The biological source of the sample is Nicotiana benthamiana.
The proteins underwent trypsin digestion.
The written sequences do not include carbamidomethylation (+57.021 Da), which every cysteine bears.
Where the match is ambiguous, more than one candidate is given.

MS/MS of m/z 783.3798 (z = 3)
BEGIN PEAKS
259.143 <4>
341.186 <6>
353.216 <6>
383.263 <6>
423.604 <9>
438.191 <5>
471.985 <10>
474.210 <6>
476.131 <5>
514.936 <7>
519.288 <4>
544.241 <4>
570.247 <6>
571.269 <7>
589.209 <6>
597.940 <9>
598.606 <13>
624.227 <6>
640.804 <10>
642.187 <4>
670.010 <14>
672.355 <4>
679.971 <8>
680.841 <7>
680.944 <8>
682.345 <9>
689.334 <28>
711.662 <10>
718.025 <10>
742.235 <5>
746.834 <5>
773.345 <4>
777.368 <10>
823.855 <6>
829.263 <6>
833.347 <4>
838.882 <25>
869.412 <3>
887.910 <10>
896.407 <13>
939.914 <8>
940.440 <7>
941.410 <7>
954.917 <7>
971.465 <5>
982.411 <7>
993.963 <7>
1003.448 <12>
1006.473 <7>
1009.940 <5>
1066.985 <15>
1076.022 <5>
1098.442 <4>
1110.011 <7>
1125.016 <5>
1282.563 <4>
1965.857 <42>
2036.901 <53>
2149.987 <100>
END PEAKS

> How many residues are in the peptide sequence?
Number of residues: 20.

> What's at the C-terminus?
Residue: lysine (K).

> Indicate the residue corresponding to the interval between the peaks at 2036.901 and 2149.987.
The match is leucine or isoleucine (L/I): gap 113.086, residue mass 113.084.

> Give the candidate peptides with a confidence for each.
VVLASSDPSDPFQHWYKDEK
Certainty: 0.99

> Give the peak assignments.
383.263 (b4), 544.241 (int(PSDPF)), 640.804 (y9++), 672.355 (b7), 682.345 (y5), 689.334 (y10++), 746.834 (y11++), 777.368 (parent-H2O+++), 838.882 (y13++), 896.407 (y14++), 939.914 (y15++), 971.465 (b10), 1009.940 (y17-H2O++), 1066.985 (y18-NH3++), 1125.016 (y19++), 1965.857 (y16), 2036.901 (y17), 2149.987 (y18)

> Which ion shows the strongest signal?
Identity of m/z 2149.987: y18 - the last 18 residues (LASSDPSDPFQHWYKDEK), charge 1+.

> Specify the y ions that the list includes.
y5, y9, y10, y11, y13, y14, y15, y16, y17, y18 and y19.